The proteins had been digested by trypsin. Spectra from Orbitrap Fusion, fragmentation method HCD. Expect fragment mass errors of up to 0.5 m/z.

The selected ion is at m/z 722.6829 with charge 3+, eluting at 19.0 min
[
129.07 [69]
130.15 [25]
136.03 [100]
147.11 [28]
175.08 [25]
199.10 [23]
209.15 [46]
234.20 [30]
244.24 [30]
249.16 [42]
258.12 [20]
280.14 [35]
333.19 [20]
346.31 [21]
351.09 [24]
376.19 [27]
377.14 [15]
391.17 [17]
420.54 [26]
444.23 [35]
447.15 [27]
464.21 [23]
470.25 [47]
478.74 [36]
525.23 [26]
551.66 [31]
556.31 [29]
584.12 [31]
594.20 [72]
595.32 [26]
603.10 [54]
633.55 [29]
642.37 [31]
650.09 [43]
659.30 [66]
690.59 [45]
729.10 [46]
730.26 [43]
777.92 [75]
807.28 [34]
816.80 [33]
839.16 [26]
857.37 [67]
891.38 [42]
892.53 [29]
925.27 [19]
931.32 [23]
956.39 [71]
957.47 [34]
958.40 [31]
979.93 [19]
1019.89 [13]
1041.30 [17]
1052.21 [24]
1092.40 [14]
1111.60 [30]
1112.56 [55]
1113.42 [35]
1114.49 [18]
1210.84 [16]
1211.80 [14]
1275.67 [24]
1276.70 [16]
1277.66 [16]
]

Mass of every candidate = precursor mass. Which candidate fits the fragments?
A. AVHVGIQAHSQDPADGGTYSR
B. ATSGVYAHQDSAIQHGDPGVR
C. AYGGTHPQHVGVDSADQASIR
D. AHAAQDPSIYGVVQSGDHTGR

The answer is D. The b and y ions that match come to 3 for A, 5 for B, 3 for C and 21 for D.

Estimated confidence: 99%
Fragment assignments: 136.03 imm Y, 594.20 b6, 956.39 y9, 857.37 y8, 1112.56 y11, 470.25 y4, 209.15 b2, 891.38 b9, 478.74 y9++, 280.14 b3, 1113.42 y11 isotope, 957.47 y9 isotope, 642.37 y6, 1111.60 b11, 892.53 b9 isotope, 556.31 b11++, 525.23 y15+++, 595.32 b6 isotope, 175.08 y1, 351.09 b4, 1275.67 y12, 346.31 b7++, 333.19 y3, 979.93 y19++, 1276.70 y12 isotope